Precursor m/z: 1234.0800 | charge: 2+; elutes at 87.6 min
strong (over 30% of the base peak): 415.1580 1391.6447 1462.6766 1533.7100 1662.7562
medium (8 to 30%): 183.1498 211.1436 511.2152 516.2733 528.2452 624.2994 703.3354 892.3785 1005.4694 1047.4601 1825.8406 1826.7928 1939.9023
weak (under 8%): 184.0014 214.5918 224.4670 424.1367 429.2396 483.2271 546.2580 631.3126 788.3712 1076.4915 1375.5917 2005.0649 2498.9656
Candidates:
1. DNQGILYEAAPTSTLTC(+57.02)DSGPQK with an M+1 precursor (90%)
Molecular formula: C103H164N28O40S; Monoisotopic mass: 2465.1380 Da; Backbone bonds with an ion: 12 of 22; Source protein: Serine/threonine-protein kinase VRK3 (VRK3, Q8IV63); Location: 175-197; Species: Homo sapiens; Measured neutral mass: 2466.145 Da (M+1 peak); Residues whose order the peaks leave open: D1-G4, P11-T14, T16-C17, G20-K23
Identified fragments: b4 = 415.1580; y4 = 429.2396; b5-NH3 = 511.2152; y5 = 516.2733; b5 = 528.2452; b6-NH3 = 624.2994; y6 = 631.3126; y8 = 892.3785; y9 = 1005.4694; y13 = 1391.6447; y14 = 1462.6766; y15 = 1533.7100; y16 = 1662.7562; y17 = 1825.8406

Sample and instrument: Derived from Homo sapiens. Erythroid cells differentiated in culture from cord blood; proteins digested, peptides separated into 4 SCX fractions, label-free LC-MS/MS on Q Exactive. Sample conditions: material: erythroid cells differentiated from umbilical cord blood; fraction: SCX fraction 2; method: label-free, Q Exactive. Digestion: trypsin. Fragmentation method: HCD.